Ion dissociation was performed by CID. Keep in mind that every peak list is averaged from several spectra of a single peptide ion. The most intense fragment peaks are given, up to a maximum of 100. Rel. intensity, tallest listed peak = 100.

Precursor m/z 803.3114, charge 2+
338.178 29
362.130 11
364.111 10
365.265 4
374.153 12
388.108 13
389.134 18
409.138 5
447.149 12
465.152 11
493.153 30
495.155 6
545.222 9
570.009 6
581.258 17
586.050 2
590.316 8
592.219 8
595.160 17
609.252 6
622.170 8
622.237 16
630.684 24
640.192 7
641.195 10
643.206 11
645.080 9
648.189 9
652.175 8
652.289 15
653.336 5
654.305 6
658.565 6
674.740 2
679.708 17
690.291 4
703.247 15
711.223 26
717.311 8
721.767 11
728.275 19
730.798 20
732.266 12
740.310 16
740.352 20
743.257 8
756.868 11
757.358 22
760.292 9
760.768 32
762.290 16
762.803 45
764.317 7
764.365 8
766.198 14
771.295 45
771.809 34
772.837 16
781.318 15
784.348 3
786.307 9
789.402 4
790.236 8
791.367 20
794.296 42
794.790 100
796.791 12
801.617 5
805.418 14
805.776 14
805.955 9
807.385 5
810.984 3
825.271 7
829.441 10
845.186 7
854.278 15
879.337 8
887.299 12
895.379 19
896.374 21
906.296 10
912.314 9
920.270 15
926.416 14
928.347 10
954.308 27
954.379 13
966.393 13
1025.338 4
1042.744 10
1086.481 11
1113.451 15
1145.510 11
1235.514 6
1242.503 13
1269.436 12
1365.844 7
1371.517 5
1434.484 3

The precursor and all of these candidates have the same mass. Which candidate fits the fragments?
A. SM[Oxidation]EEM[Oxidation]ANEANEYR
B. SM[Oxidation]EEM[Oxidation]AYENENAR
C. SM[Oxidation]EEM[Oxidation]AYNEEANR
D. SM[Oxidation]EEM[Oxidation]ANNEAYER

A.

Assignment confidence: 99%
Fragment assignments:
- y2, 338.178
- b3, 364.111
- a4, 465.152
- b4, 493.153
- y4, 581.258
- b5-H2O, 622.170
- b5, 640.192
- y5, 652.289
- b6, 711.223
- y6-NH3, 764.317
- parent-CH4SO++, 771.295
- parent-CH4SO++ 13C, 771.809
- parent-H2O++, 794.296
- parent-NH3++, 794.790
- b7, 825.271
- y7, 895.379
- y7 13C, 896.374
- b8, 954.308
- y8, 966.393
- b9, 1025.338
- y9, 1113.451
- y10, 1242.503
- y11, 1371.517